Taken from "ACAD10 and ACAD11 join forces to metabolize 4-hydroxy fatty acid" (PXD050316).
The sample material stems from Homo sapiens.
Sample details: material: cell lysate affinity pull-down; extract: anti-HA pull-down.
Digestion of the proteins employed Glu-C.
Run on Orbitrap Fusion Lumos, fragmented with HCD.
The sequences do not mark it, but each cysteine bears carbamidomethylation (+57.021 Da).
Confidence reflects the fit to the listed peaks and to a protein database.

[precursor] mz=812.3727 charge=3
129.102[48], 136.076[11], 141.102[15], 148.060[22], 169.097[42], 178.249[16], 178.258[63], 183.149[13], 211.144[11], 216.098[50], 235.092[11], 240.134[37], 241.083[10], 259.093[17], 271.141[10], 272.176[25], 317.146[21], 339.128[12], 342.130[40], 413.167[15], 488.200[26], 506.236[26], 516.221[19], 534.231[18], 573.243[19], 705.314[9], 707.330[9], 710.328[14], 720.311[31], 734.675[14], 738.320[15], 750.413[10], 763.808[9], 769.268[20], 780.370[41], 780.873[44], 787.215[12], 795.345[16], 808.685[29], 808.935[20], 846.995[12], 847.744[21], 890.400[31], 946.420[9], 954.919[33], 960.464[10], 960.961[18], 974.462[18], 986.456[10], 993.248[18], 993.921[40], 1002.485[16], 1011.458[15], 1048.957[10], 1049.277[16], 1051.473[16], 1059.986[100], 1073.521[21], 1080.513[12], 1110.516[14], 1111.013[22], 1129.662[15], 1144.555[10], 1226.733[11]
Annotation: 148.060: y1, 488.200: y4, 1002.485: y9, 1073.521: y10, 1144.555: y11, 705.314: y14 2+, 890.400: y18 2+, 954.919: y19 2+, 1011.458: y20 2+, 1059.986: y21 2+, 1110.516: y22 2+, 216.098: b2, 317.146: b3, 974.462: b20 2+, 259.093: y2-H2O, 1051.473: y21-NH3 2+, 1111.013: y22 2+ isotope
Peptide call: TNTPIEGNQAGDAAASARSLPNEE + a sodium ion in place of a proton (+21.982 Da) (site open) (confidence 40%); alternatively none of these (confidence 60%)